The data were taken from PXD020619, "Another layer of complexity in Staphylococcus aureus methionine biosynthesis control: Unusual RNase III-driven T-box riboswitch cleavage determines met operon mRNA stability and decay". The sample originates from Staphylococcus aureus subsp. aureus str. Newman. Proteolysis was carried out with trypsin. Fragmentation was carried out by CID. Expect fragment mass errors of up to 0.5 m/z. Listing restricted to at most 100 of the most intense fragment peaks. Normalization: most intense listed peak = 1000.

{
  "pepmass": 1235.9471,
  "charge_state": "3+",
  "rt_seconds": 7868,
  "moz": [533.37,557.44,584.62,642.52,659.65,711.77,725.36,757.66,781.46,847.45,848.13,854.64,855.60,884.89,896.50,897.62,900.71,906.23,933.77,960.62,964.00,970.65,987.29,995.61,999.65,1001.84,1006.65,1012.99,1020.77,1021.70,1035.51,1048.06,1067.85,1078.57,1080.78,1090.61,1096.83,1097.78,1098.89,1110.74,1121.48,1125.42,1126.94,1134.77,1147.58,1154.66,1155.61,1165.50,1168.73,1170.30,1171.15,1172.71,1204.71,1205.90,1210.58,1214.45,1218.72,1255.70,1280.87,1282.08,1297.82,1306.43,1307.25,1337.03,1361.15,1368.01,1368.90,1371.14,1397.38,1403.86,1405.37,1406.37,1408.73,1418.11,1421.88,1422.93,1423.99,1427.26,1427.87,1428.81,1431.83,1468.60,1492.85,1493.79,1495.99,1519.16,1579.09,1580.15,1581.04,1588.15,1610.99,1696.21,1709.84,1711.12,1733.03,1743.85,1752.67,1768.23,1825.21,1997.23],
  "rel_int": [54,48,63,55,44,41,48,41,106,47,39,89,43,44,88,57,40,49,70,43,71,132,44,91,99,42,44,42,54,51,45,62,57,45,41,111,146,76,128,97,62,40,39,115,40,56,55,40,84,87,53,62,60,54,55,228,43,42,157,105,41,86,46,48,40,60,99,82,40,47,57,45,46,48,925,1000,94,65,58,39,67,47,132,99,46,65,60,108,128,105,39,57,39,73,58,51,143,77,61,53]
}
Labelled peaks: 533.37 y5; 642.52 b6; 781.46 y7; 854.64 b8; 896.50 y8; 897.62 y8 iso1; 995.61 y9; 1096.83 b10; 1097.78 b10 iso1; 1098.89 b22-H2O(2+); 1110.74 y10; 1170.30 y23(2+); 1280.87 b12; 1368.01 b13; 1403.86 y13-H2O; 1421.88 y13; 1422.93 y13 iso1; 1492.85 y14; 1493.79 y14 iso1; 1495.99 b15; 1580.15 y15; 1581.04 y15 iso1; 1610.99 b16; 1997.23 y19
Best candidate: NVKDNAIVLEAISGADVNDSTSAPVDDVDFTSEIGK, fairly high
Mods: none
Intensity explained: 45%
Bonds covered: 16 of 35
Species: Staphylococcus aureus
Observed mass: 3704.819 Da
Residues whose order the peaks leave open: N1-A6, I7-V8, L9-E10, A11-I12, G14-A15, N18-T21, P24-D26, F30-T31, S32-K36